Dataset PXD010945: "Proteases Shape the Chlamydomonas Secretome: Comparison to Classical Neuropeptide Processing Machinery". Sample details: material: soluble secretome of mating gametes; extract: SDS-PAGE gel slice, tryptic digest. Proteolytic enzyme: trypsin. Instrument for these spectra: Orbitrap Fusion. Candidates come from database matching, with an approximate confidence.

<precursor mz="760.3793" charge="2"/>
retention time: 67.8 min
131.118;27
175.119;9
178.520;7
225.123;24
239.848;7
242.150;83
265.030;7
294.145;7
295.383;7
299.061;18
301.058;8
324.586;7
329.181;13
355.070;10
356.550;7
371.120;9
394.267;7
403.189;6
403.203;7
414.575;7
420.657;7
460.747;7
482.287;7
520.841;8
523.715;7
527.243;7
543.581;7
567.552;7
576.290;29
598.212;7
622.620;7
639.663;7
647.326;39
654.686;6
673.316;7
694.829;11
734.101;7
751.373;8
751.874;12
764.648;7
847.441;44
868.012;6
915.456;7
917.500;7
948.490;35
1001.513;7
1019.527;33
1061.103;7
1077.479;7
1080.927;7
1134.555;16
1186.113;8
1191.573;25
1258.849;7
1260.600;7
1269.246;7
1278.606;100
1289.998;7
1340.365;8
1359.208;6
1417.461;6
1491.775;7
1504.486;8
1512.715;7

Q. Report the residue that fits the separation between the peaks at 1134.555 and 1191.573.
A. Observed 57.018, residue mass 57.021, matched to glycine (G).

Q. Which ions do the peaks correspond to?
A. y1 (175.119) | b2-NH3 (225.123) | b2 (242.150) | b3 (329.181) | y4 (576.290) | y5 (647.326) | b7 (673.316) | y13-H2O 2+ (694.829) | p-H2O 2+ (751.373) | p-H2O 2+ 13C (751.874) | y7 (847.441) | y8 (948.490) | y9-H2O (1001.513) | y9 (1019.527) | y10 (1134.555) | y11 (1191.573) | y12-H2O (1260.600) | y12 (1278.606)

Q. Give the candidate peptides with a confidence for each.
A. LQSGDATSLASWQR
Est. probability: 0.99